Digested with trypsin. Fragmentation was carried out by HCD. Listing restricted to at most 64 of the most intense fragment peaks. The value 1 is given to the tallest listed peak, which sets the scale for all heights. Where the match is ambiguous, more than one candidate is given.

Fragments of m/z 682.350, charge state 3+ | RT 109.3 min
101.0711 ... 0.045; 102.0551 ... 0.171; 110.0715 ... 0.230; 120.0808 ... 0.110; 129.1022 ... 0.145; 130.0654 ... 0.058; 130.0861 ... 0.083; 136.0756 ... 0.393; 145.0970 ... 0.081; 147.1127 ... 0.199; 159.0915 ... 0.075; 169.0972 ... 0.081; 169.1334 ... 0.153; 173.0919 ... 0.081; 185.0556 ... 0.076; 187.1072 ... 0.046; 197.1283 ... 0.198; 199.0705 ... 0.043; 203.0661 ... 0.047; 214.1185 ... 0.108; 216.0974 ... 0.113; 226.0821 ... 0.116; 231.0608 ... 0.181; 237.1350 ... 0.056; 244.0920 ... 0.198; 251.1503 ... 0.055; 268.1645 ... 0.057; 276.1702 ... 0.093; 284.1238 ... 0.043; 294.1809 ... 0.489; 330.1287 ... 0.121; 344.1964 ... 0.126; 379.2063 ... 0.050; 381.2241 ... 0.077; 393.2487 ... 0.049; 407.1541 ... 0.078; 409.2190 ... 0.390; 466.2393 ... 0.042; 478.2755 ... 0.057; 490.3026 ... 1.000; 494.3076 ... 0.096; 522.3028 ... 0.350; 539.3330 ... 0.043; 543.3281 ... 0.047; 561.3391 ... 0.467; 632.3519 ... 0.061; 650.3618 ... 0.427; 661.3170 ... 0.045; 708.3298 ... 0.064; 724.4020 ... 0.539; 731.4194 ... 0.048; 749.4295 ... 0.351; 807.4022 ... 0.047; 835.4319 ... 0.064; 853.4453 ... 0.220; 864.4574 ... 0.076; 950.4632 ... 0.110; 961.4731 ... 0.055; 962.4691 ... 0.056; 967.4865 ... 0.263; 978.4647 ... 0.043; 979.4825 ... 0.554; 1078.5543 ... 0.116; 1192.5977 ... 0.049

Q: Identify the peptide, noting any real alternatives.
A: ATVHIQVN(deam)DVNEYAPVFK (0.99)

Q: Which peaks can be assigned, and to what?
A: 101.0711 (Imm-Q), 102.0551 (Imm-E), 110.0715 (Imm-H), 120.0808 (Imm-F), 129.1022 (y1-H2O), 130.0861 (y1-NH3), 136.0756 (Imm-Y), 145.0970 (a2), 147.1127 (y1), 169.0972 (AP internal), 173.0919 (b2), 197.1283 (y3++), 203.0661 (N(deam)D-CO internal), 214.1185 (VN internal), 216.0974 (NE-CO internal), 226.0821 (NE-H2O internal), 231.0608 (N(deam)D internal), 237.1350 (VH internal), 244.0920 (NE internal), 251.1503 (HI internal), 268.1645 (APV internal), 276.1702 (y2-H2O), 294.1809 (y2), 330.1287 (VN(deam)D internal), 344.1964 (PVF internal), 379.2063 (HIQ internal), 381.2241 (a4), 393.2487 (y3), 407.1541 (NEY internal), 409.2190 (b4), 478.2755 (VHIQ internal), 490.3026 (y4), 494.3076 (a5), 522.3028 (b5), 561.3391 (y5), 632.3519 (b6-H2O), 650.3618 (b6), 661.3170 (b12++), 724.4020 (y6), 731.4194 (b7-H2O), 749.4295 (b7), 835.4319 (y7-H2O), 853.4453 (y7), 864.4574 (b8), 950.4632 (y8-NH3), 961.4731 (b9-H2O), 962.4691 (b9-H2O isotope), 967.4865 (y8), 979.4825 (b9), 1078.5543 (b10), 1192.5977 (b11)

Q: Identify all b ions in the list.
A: b2, b4, b5, b6, b7, b8, b9, b10, b11 and b12.